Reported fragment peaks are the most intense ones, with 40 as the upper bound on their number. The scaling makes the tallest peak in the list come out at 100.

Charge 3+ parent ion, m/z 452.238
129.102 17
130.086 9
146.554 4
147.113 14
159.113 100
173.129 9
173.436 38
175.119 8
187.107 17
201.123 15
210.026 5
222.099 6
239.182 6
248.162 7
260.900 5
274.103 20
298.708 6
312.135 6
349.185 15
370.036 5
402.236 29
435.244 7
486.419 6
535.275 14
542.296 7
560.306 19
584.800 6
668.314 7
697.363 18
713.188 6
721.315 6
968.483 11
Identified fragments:
147.11,y1+
248.16,y2+
402.24,y4+
560.31,y6+
697.36,y7+
349.19,y7++
968.48,y10+
535.28,y11++
584.80,y12++
187.11,b2+
129.10,y1-H2O+
130.09,y1-NH3+
542.30,y6-H2O+
159.11,a2+
173.13,VT-CO internal
201.12,VT internal
274.10,TGD internal
Proposed peptides:
  SVVTGDVHGTPGTK (0.99)
Modified residues: none
Elemental formula: C57H95N17O21
Theoretical neutral mass: 1353.6888 Da
Matched intensity: 73%

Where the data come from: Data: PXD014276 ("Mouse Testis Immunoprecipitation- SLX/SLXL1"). Organism of origin: Mus musculus. Sample details: material: testis lysate; treatment: SLX/SLXL1 antibody immunoprecipitation. Digest: trypsin. Fragmentation = HCD.